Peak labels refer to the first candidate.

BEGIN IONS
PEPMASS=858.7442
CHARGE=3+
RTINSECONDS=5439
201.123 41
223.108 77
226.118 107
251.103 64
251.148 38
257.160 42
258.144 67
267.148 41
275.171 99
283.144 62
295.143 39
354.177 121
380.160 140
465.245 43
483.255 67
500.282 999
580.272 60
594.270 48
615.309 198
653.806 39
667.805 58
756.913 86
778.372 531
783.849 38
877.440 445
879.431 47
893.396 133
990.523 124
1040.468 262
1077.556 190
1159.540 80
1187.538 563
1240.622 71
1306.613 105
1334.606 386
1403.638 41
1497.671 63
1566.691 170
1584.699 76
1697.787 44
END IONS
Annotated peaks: 275.171 is y2 +QK; 500.282 is y4 +PQ; 615.309 is y5 +D; 877.440 is y7 +VY; 990.523 is y8 +L; 1077.556 is y9 +S; 1240.622 is y10 +Y; 251.103 is b2 +SY; 778.372 is b6; 893.396 is b7 +D; 1040.468 is b8 +F; 1187.538 is b9 +F; 594.270 is b9²⁺; 1334.606 is b10 +F; 667.805 is b10²⁺; 1497.671 is b11 +Y; 1584.699 is b12 +S; 1697.787 is b13 +L; 257.160 is y2-H2O; 258.144 is y2-NH3; 483.255 is y4-NH3; 1566.691 is b12-H2O; 783.849 is b12-H2O²⁺; 223.108 is a2; 1159.540 is a9; 1306.613 is a10; 201.123 is internal-SL; 226.118 is internal-PQ; 267.148 is internal-FF-CO; 295.143 is internal-FF; 354.177 is internal-PQQ
Putative peptide: SYLEREDFFFYSLVYDPQQK
Assignment confidence: 99%
Elemental formula: C122H168N26O36; Precursor error: -0.3 ppm; Bond coverage: 12 of 19; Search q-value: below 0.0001; Precursor neutral mass: 2573.211 Da; Order not shown by the fragments: S1-Y2, L3-E6, V14-Y15, P17-Q18, Q19-K20

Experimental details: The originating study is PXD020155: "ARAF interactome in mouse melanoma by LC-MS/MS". Species sampled: Mus musculus. Recorded for this sample: strain: NRAS-mutated mouse melanoma cells; material: cultured melanoma cells; medium: HAM F-12 with 10% fetal bovine serum; extract: anti-ARAF immunoprecipitation, on-bead tryptic digest. Digested with trypsin. Tandem mass spectra were obtained on Q Exactive HF-X by means of HCD fragmentation.